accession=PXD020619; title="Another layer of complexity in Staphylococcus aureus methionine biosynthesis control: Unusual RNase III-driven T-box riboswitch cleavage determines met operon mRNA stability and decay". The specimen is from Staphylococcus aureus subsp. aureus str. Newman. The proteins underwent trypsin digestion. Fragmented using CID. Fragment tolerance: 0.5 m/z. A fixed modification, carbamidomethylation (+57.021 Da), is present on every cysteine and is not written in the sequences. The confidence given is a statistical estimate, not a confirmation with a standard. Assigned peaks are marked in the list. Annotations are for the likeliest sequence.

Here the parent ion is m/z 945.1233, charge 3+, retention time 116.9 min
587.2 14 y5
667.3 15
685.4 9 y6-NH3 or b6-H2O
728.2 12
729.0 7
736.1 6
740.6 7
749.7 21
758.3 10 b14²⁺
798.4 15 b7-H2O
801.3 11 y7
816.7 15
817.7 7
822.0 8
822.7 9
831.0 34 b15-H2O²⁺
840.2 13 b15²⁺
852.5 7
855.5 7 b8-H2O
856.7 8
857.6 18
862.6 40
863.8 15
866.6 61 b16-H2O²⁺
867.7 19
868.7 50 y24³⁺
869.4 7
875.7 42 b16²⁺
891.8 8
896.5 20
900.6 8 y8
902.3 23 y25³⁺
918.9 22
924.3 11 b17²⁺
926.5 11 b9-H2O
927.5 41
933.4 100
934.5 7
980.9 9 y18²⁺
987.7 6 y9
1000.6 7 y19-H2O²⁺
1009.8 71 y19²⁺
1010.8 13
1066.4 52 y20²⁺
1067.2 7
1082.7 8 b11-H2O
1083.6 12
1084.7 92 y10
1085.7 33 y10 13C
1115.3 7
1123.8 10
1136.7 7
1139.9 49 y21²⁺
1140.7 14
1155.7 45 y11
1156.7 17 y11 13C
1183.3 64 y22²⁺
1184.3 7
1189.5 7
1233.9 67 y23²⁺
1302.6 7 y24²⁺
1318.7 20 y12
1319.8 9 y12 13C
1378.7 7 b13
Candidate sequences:
1. ETHTSFLGAGVYDHYAPSVVDAMISR[Label:13C(6)15N(4)] (high)
Modifications: a heavy SILAC label on R26
Theoretical neutral mass: 2832.3416 Da
Explained intensity: 64%
Bonds covered: 16 of 25
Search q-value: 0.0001
Protein's organism: Staphylococcus aureus
Precursor neutral mass: 2832.348 Da
Order not fixed by the main ion series: A9-D13, V20-D21, A22-R26